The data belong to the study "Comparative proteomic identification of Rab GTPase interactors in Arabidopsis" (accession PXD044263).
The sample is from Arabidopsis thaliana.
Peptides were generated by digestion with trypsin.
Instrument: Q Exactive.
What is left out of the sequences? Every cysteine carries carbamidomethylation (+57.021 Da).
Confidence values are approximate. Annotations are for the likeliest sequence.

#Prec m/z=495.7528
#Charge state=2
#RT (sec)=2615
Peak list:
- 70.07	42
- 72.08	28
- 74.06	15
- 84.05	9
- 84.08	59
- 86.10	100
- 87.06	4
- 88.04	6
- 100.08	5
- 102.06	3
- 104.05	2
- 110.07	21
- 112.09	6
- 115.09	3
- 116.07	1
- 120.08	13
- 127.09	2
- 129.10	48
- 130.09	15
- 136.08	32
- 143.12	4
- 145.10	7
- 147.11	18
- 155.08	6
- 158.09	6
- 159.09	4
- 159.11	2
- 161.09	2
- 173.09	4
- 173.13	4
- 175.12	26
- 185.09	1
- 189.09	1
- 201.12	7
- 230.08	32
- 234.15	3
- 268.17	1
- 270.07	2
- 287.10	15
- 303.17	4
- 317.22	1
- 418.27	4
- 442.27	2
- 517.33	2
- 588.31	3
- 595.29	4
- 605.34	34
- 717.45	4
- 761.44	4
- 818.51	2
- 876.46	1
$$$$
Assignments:
y1 +R: 175.12
y5: 605.34
y5++: 303.17
y8 +DGV: 876.46
b2 +ND: 230.08
b3 +G: 287.10
y1-NH3: 158.09
y5-NH3: 588.31
b3-NH3: 270.07
a1: 87.06
int PG-CO: 127.09
int PG: 155.08
int PGL: 268.17
imm(P): 70.07
imm(V): 72.08
imm(L/I): 86.10
imm(D): 88.04
imm(R-NH3): 112.09
imm(Y): 136.08
Top hit: NDGVPGLYR (prob. 95%)
Mods: none | Calculated monoisotopic mass: 989.4930 Da | Precursor mass error: -2.0 ppm | Share of listed intensity explained: 56% | Bond coverage: 5 of 8 | Observed mass: 989.491 Da | Order not shown by the fragments: P5-Y8
Probable second peptide in the scan: ATTSLVTGLK/2 at m/z 495.79, with y1 147.11, b2 173.09, y3 317.22, y4 418.27, y5 517.33, y7 717.45